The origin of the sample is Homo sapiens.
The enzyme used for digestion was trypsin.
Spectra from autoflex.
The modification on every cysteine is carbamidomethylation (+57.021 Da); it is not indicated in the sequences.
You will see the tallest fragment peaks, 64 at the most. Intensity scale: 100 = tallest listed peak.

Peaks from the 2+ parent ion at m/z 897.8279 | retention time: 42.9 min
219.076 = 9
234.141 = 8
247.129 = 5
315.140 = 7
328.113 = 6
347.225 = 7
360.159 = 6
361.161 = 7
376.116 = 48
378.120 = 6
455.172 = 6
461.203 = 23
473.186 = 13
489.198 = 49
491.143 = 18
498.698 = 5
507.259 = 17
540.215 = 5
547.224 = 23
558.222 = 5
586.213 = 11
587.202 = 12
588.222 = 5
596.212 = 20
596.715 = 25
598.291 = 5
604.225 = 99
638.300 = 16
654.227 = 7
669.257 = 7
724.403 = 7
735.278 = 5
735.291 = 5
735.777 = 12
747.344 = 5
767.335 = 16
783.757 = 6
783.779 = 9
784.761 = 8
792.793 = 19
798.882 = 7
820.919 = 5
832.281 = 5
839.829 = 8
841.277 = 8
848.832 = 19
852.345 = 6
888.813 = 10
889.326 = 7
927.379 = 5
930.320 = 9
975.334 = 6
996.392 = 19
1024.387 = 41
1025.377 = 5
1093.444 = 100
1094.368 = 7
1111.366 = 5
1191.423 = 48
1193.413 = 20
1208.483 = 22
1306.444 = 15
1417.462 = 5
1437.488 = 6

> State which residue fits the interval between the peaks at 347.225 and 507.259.
The peaks are 160.034 apart, matching cysteine (C) with carbamidomethylation with residue mass 160.031.

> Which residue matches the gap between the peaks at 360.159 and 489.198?
A difference of 129.039 is observed; it matches glutamate (E), residue mass 129.043.

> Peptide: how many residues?
It has 14 residues.

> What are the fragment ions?
y2 at 234.14, y3 at 347.23, b3 at 360.16, internal DME at 376.12, a4 at 461.20, b4 at 489.20, internal DMED at 491.14, y8-98(2+) at 498.70, y4 at 507.26, y9-98(2+) at 547.22, b5-18 at 586.21, y9-18(2+) at 587.20, y9(2+) at 596.21, y9(2+)+i at 596.72, b5 at 604.23, y5 at 638.30, y11-98(2+) at 669.26, y6 at 767.34, y12(2+) at 783.78, y13-18(2+) at 832.28, y13(2+) at 841.28, p-98(2+) at 848.83, p-18(2+) at 888.81, p-17(2+) at 889.33, y7 at 927.38, b8-98 at 930.32, y8-98 at 996.39, y9-98 at 1093.44, y8 at 1094.37, y9 at 1191.42, y10-98 at 1208.48, y10 at 1306.44, y11-18 at 1417.46

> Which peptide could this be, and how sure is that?
#1 LDMEDPS[Phospho]CEMCLSK, probability 0.99

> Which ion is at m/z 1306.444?
The peak at m/z 1306.444 is y10: the last 10 residues (DPSCEMCLSK), charge 1+.

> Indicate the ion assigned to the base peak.
It is y9-98 at m/z 1093.444: the last 9 residues (PSCEMCLSK), charge 1+ after loss of phosphoric acid.

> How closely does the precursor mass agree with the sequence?
Against the calculated m/z of 897.8263, the error is +1.7 ppm.